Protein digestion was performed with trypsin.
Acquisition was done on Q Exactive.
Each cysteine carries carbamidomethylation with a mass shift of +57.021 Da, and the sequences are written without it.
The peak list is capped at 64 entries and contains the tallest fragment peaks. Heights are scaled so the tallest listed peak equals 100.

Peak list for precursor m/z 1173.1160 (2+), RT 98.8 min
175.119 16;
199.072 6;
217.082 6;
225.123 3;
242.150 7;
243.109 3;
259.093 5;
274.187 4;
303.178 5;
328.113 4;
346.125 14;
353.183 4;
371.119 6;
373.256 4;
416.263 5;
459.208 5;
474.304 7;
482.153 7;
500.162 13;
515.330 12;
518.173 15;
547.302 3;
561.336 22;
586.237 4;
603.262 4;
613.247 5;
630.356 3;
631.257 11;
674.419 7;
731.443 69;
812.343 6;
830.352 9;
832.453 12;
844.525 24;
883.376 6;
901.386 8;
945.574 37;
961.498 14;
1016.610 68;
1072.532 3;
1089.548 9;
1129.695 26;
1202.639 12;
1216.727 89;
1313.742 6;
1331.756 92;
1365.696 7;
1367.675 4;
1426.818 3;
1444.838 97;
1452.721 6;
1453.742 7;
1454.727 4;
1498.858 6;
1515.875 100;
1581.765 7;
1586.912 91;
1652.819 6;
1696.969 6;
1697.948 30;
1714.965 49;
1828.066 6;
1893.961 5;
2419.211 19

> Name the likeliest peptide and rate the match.
GDSEEIQAALDSLATIGLSTVVR
Confidence in the match: 99%

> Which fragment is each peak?
175.119 [y1], 274.187 [y2], 373.256 [y3], 474.304 [y4], 561.336 [y5], 674.419 [y6], 731.443 [y7], 844.525 [y8], 945.574 [y9], 1016.610 [y10], 1129.695 [y11], 1216.727 [y12], 1331.756 [y13], 1444.838 [y14], 1515.875 [y15], 1586.912 [y16], 1714.965 [y17], 1828.066 [y18], 518.173 [b5], 631.257 [b6], 830.352 [b8], 901.386 [b9], 1313.742 [y13-H2O], 1426.818 [y14-H2O], 1498.858 [y15-NH3], 1696.969 [y17-H2O], 1697.948 [y17-NH3], 371.119 [b4-H2O], 500.162 [b5-H2O], 613.247 [b6-H2O], 812.343 [b8-H2O], 883.376 [b9-H2O], 603.262 [a6], 199.072 [int(SE-H2O)], 217.082 [int(SE)], 242.150 [int(IQ)], 259.093 [int(EE)], 328.113 [int(SEE-H2O)], 346.125 [int(SEE)], 459.208 [int(SEEI)]